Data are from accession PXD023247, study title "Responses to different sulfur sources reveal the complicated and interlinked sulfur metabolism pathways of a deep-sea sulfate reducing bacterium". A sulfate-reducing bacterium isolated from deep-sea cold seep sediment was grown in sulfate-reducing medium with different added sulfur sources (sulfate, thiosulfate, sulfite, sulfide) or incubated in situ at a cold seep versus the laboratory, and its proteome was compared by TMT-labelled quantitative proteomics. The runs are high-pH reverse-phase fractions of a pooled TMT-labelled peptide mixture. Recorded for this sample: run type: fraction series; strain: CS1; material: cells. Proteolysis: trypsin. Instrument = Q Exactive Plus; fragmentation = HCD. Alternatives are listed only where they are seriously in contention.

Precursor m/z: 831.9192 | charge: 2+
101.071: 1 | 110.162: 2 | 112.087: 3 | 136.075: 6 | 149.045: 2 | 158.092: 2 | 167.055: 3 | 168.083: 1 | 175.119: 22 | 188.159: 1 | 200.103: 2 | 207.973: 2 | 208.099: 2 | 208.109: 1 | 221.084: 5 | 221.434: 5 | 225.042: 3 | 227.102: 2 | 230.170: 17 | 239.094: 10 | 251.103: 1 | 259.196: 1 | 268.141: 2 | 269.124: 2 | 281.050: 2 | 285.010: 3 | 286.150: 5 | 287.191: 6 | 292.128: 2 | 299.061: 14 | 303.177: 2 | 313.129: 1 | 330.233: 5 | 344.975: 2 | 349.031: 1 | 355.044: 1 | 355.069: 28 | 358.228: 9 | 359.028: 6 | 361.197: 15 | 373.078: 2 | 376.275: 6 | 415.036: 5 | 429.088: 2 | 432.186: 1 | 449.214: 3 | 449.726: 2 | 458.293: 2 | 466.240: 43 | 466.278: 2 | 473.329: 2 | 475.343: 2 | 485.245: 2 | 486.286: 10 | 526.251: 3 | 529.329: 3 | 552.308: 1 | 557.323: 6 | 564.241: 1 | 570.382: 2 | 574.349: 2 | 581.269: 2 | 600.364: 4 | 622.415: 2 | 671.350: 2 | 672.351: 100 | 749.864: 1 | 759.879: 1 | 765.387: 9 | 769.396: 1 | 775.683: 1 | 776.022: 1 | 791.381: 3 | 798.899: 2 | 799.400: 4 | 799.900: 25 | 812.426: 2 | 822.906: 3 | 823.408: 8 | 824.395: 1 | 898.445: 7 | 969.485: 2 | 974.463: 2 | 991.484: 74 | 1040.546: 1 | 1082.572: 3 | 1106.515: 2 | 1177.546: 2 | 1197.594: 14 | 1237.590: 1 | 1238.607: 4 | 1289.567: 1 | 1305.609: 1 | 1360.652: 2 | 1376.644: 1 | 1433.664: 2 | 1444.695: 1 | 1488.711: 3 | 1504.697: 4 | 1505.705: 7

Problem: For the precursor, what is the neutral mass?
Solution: 1661.824 Da, i.e. (m/z − 1.00728) × 2.

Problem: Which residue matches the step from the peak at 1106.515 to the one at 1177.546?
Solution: The spacing comes out at 71.031. That corresponds to alanine (A), residue mass 71.037.

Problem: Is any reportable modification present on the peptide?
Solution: Yes, the peptide bears a TMT 6/10/11-plex tag on the N-terminus.

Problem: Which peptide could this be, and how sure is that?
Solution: (tmt)-GAQADPEALDYQR (99%)

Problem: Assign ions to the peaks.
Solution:
- 672.351: b5
- 991.484: y8
- 466.240: y3
- 175.119: y1
- 230.170: tag ion
- 1197.594: b10
- 486.286: b3
- 765.387: y6
- 358.228: b2
- 823.408: p-NH3++
- 898.445: b7
- 287.191: b1
- 557.323: b4
- 136.075: imm. Y
- 286.150: y2-NH3
- 330.233: a2
- 526.251: internal PEALD
- 822.906: p-H2O++
- 449.214: y3-NH3
- 1082.572: b9
- 529.329: a4
- 1488.711: b12
- 112.087: imm. R-NH3
- 292.128: internal YQ
- 581.269: y4
- 458.293: a3
- 969.485: b8
- 1106.515: y9
- 303.177: y2
- 974.463: y8-NH3
- 200.103: internal AQ
- 227.102: internal PE
- 1177.546: y10
- 1360.652: b11
- 158.092: y1-NH3
- 769.396: b6
- 259.196: a1
- 1305.609: y11
- 564.241: y4-NH3
- 101.071: imm. Q
- 1376.644: y12

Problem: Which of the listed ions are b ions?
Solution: b1, b2, b3, b4, b5, b6, b7, b8, b9, b10, b11 and b12.

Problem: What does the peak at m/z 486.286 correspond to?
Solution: Assignment for m/z 486.286: b3, i.e. the first 3 residues (GAQ), charge 1+.